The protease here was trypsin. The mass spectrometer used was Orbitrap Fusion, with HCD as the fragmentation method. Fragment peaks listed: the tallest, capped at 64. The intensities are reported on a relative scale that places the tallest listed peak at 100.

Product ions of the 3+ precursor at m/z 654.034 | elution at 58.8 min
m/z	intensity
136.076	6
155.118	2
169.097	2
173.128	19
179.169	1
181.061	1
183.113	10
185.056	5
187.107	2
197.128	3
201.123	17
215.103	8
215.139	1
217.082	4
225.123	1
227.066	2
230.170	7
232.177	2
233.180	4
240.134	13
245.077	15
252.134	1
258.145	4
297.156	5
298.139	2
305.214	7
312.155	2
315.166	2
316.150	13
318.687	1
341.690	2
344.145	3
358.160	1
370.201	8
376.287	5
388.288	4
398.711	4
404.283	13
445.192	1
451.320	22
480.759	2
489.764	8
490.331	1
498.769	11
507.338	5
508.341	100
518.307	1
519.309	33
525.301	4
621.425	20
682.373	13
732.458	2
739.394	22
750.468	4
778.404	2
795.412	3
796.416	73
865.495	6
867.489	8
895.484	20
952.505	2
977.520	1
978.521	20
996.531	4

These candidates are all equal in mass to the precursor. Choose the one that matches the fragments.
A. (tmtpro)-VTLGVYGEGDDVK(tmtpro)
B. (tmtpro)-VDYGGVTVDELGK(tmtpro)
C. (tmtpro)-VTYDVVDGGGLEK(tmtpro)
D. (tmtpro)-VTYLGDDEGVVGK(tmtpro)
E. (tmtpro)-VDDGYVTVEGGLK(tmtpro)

Which one? B, (tmtpro)-VDYGGVTVDELGK(tmtpro). For the b and y ions, the match counts are 2 for A, 12 for B, 3 for C, 3 for D and 4 for E.

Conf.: 99%
Peak identities:
m/z 451.320: y1
m/z 508.341: y2
m/z 621.425: y3
m/z 750.468: y4
m/z 865.495: y5
m/z 404.283: b1
m/z 519.309: b2
m/z 682.373: b3
m/z 739.394: b4
m/z 796.416: b5
m/z 895.484: b6
m/z 996.531: b7
m/z 490.331: y2-H2O
m/z 732.458: y4-H2O
m/z 778.404: b5-H2O
m/z 978.521: b7-H2O
m/z 376.287: a1
m/z 867.489: a6
m/z 173.128: VT-CO internal
m/z 183.113: VT-H2O internal
m/z 187.107: VD-CO internal
m/z 201.123: VT internal
m/z 215.103: VD internal
m/z 217.082: DE-CO internal
m/z 227.066: DE-H2O internal
m/z 240.134: GVT-H2O internal
m/z 245.077: DE internal
m/z 258.145: GVT internal
m/z 298.139: TVD-H2O internal
m/z 315.166: GGVT internal
m/z 316.150: TVD internal
m/z 344.145: VDE internal
m/z 358.160: DEL internal
m/z 445.192: TVDE internal
m/z 136.076: immonium Y
m/z 305.214: cleaved tag